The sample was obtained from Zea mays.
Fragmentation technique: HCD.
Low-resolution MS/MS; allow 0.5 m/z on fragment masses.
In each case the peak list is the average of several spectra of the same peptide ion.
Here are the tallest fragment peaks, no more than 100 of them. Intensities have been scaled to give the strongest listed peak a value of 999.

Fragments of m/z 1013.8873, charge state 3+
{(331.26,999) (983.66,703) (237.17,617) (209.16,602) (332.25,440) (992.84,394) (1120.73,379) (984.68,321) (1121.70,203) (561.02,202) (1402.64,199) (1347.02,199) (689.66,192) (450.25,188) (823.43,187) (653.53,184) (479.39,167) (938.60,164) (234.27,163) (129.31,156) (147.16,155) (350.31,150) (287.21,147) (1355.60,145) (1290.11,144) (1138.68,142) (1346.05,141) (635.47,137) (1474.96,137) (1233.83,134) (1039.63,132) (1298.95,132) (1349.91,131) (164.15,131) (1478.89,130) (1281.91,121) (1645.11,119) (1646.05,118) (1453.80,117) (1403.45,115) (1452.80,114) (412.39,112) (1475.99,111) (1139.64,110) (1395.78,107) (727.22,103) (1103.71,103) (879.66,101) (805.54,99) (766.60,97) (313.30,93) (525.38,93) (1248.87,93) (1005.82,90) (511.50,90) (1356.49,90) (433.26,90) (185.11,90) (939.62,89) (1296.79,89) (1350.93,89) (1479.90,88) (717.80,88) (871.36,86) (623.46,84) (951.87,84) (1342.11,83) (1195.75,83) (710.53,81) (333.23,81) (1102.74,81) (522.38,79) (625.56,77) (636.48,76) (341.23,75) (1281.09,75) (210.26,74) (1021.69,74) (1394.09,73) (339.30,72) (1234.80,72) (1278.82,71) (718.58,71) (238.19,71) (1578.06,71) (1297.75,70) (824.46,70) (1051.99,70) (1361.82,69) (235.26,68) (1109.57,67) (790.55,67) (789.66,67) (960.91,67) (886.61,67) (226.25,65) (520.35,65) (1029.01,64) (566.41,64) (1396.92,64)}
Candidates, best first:
  HVLESGSIDTVGTVGILQLHPGAINSIPSK (prob. 0.99)
Modifications: none
Calculated mass: 3038.6400 Da
Cleavages seen: 24 of 29
Ions assigned: 147.16 y1, 234.27 y2, 331.26 y3, 886.61 y9, 983.66 y10, 1120.73 y11, 1233.83 y12, 1361.82 y13, 1474.96 y14, 1645.11 y16, 1051.99 y21^2, 1346.05 y27^2, 1402.64 y28^2, 237.17 b2, 350.31 b3, 479.39 b4, 566.41 b5, 623.46 b6, 710.53 b7, 412.39 b8^2, 938.60 b9, 1039.63 b10, 520.35 b10^2, 1138.68 b11, 1195.75 b12, 1296.79 b13, 1395.78 b14, 1452.80 b15, 727.22 b15^2, 960.91 b19^2, 1029.01 b20^2, 1298.95 b26^2, 1355.60 b27^2, 313.30 y3-18, 1102.74 y11-18, 1103.71 y11-17, 805.54 b8-18, 1021.69 b10-18, 1278.82 b13-18, 209.16 a2, 561.02 y11^2 or b11-18^2, 823.43 b8 or y16^2, 951.87 y19^2 or b19-18^2, 939.62 b9 M+1, 984.68 y10 M+1, 1121.70 y11 M+1, 1139.64 b11 M+1, 1234.80 y12 M+1, 1297.75 b13 M+1, 1396.92 b14 M+1, 1453.80 b15 M+1, 1475.99 y14 M+1, 1646.05 y16 M+1